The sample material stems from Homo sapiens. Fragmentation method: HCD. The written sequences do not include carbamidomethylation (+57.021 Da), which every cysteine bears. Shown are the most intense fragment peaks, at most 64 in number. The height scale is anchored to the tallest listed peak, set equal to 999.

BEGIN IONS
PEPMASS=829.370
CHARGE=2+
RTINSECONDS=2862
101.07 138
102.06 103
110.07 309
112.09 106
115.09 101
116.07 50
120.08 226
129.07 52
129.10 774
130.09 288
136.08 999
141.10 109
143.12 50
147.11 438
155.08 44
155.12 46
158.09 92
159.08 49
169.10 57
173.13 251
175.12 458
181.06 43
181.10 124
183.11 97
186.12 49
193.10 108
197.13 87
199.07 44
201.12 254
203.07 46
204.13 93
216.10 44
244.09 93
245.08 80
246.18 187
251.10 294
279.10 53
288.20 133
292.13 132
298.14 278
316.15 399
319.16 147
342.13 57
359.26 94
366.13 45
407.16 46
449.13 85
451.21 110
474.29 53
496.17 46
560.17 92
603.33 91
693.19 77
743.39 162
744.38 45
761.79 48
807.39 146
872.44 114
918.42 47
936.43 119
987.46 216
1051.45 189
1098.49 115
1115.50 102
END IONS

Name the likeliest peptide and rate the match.
#1 LSDYQDEGM(+15.99)EDIVK 99%

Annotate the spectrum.
imm Q 101.07, imm E 102.06, y1-H2O 129.10, y1-NH3 130.09, imm Y 136.08, y1 147.11, a2 173.13, b2-H2O 183.11, b2 201.12, int(SD) 203.07, int(QD-CO) 216.10, int(QD) 244.09, int(DE) 245.08, y2 246.18, int(DY-CO) 251.10, int(DY) 279.10, int(YQ) 292.13, b3-H2O 298.14, b3 316.15, y3 359.26, int(SDY) 366.13, int(DYQ) 407.16, int(DEGM(+15.99)) 449.13, y4 474.29, y5 603.33, y7-CH4SO 743.39, y7 807.39, y8-CH4SO 872.44, y8-H2O 918.42, y8 936.43, y9-CH4SO 987.46, y9 1051.45